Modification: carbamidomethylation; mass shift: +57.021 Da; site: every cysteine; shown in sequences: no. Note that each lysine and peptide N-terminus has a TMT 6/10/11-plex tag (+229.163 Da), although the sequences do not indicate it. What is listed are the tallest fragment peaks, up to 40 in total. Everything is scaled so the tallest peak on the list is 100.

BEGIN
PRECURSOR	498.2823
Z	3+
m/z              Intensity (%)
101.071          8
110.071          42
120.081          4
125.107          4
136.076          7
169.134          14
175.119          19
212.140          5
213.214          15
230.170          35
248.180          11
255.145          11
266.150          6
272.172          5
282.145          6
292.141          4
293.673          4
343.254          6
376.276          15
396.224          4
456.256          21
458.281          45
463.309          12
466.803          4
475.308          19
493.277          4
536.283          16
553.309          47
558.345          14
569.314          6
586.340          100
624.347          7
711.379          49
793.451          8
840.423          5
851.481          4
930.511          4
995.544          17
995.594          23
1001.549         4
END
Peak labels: 175.12 y1, 272.17 y2, 456.26 y4, 553.31 y5, 624.35 y6, 711.38 y7, 343.25 b1, 458.28 b2, 586.34 b3, 255.15 y2-NH3, 536.28 y5-NH3, 569.31 b3-NH3, 851.48 b6-H2O, 558.35 a3, 266.15 int APP, 282.15 int PPS, 101.07 imm Q, 230.17 tag ion
Ranked matches:
1. LDQPVSAPPSPR, 99%
PTMs: only the fixed ones | Mass error: +0.2 ppm | Share of listed intensity explained: 64% | Bonds covered: 9 of 11 | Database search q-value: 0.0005 | Neutral mass: 1491.825 Da | Order not shown by the fragments: P4-V5, P9-S10

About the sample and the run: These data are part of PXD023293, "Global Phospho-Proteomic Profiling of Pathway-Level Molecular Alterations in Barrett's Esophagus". Biological source: Homo sapiens. Recorded for this sample: material: esophageal biopsy; multiplexed: Barrett's esophagus, paired adjacent normal and non-Barrett's control biopsies. Digestion protease: trypsin. Recorded on Q Exactive HF-X. Fragments with a clear isotope pattern were recalculated as singly charged ions.